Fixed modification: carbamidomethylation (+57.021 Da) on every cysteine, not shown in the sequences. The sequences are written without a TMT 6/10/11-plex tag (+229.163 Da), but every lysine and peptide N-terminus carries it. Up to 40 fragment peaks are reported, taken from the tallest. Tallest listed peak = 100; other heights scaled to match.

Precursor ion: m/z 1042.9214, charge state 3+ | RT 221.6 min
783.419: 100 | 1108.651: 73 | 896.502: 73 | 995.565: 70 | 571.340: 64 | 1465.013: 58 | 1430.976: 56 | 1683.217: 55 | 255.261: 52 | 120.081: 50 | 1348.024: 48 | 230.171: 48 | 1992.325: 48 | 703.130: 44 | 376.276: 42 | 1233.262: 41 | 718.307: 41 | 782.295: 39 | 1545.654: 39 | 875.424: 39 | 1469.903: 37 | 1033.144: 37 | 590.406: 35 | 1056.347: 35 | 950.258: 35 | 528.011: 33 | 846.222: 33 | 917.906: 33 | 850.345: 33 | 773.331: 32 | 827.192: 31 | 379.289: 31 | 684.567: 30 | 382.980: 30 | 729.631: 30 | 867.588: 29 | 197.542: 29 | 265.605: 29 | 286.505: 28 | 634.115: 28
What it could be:
1. VNQPDLVLFVGEALVGNEAVDQLTK, probability 0.90
Mods: only the fixed ones
Matched intensity: 32%
Backbone bonds with an ion: 7 of 24
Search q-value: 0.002
Source protein: Signal recognition particle receptor subunit alpha (MGAL_10B015751, A0A8B6DKL4)
Order taken from the database: V1-Q3, P4-D5, F9-Q22, L23-T24
Annotated peaks:
783.419: 100 <b5+> | 1108.651: 73 <b8+> | 896.502: 73 <b6+> | 995.565: 70 <b7+> | 571.340: 64 <b3+> | 1465.013: 58 <unassigned> | 1430.976: 56 <unassigned> | 1683.217: 55 <unassigned> | 255.261: 52 <unassigned> | 120.081: 50 <immonium F> | 1348.024: 48 <unassigned> | 230.171: 48 <intact tag> | 1992.325: 48 <unassigned> | 703.130: 44 <unassigned> | 376.276: 42 <y1+> | 1233.262: 41 <unassigned> | 718.307: 41 <unassigned> | 782.295: 39 <unassigned> | 1545.654: 39 <unassigned> | 875.424: 39 <unassigned> | 1469.903: 37 <unassigned> | 1033.144: 37 <unassigned> | 590.406: 35 <y3+> | 1056.347: 35 <unassigned> | 950.258: 35 <unassigned> | 528.011: 33 <unassigned> | 846.222: 33 <unassigned> | 917.906: 33 <unassigned> | 850.345: 33 <unassigned> | 773.331: 32 <unassigned> | 827.192: 31 <unassigned> | 379.289: 31 <unassigned> | 684.567: 30 <unassigned> | 382.980: 30 <unassigned> | 729.631: 30 <unassigned> | 867.588: 29 <unassigned> | 197.542: 29 <unassigned> | 265.605: 29 <unassigned> | 286.505: 28 <unassigned> | 634.115: 28 <unassigned>

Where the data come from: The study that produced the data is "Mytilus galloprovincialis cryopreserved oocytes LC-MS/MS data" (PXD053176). The sample derives from Mytilus galloprovincialis. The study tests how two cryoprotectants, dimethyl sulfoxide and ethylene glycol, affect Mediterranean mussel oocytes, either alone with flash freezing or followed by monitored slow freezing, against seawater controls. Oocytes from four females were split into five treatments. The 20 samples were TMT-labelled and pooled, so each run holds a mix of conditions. Experimental condition: material: oocytes; multiplexed conditions: seawater control, DMSO 1.5 M, ethylene glycol 1.5 M, each cryoprotectant with flash freezing or monitored slow freezing; fraction: 5. Proteolysis was carried out with trypsin. Instrument: LTQ Orbitrap Elite.